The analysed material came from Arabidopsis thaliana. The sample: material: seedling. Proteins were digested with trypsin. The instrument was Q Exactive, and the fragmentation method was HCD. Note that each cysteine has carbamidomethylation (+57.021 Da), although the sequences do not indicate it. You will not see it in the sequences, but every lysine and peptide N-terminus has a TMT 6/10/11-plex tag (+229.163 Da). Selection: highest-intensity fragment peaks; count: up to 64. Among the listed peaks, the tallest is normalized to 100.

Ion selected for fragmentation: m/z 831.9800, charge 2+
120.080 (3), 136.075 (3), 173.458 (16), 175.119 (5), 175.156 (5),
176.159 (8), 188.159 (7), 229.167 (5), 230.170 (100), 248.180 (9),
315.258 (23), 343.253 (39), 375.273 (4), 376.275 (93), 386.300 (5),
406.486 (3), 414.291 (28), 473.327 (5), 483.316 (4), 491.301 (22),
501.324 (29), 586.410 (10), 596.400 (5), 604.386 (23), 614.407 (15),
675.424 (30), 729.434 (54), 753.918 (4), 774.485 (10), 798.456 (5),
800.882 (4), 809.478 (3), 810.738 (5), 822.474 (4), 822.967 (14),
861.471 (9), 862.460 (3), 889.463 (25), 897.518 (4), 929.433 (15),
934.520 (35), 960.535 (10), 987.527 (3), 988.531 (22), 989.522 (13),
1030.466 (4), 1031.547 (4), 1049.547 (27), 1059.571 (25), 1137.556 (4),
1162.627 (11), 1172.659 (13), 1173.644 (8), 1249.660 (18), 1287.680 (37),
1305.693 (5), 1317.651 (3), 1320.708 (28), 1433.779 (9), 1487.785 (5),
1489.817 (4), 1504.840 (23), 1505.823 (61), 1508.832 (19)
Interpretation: LASIDCVALDK (almost certain, 99%)
Chemical formula: C67[13C]8H129N15[15N]2O22S; Mass error: +1.6 ppm; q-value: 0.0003; Observed mass: 1661.945 Da; Order taken from the database: none
Fragment assignments:
y1: 376.28
y2: 491.30
y3: 604.39
y4: 675.42
y5: 774.49
y6: 934.52
y7: 1049.55
y8: 1162.63
y9: 1249.66
y10: 1320.71
b1: 343.25
b2: 414.29
b3: 501.32
b4: 614.41
b5: 729.43
b6: 889.46
b7: 988.53
b8: 1059.57
b9: 1172.66
b10: 1287.68
y7-H2O: 1031.55
b3-H2O: 483.32
b4-H2O: 596.40
a1: 315.26
a2: 386.30
a3: 473.33
a4: 586.41
a6: 861.47
a7: 960.54
p-H2O++: 822.97
cleaved tag: 230.17